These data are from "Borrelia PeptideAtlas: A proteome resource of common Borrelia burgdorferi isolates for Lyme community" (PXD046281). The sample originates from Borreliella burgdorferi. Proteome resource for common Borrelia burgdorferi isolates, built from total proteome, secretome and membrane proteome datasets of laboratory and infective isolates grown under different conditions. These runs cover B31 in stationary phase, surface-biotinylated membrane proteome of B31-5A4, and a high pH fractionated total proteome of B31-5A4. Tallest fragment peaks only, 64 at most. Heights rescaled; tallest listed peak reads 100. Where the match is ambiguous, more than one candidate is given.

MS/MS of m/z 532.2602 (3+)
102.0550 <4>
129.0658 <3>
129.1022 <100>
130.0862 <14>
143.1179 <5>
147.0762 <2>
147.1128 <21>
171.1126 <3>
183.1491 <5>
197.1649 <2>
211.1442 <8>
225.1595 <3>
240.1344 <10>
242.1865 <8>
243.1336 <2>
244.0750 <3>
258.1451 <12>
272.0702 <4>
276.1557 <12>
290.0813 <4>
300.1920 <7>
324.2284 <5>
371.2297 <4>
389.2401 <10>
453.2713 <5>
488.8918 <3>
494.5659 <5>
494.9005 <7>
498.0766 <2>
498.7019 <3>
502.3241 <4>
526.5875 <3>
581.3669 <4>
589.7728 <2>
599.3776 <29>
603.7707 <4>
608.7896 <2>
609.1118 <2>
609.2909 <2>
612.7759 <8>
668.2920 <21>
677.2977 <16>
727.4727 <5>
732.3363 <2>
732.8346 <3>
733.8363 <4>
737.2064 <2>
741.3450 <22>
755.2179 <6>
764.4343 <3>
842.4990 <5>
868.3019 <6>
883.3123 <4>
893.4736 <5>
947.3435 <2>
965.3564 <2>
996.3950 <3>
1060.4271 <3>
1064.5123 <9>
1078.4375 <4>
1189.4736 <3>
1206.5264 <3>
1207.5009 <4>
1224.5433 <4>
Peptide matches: unidentified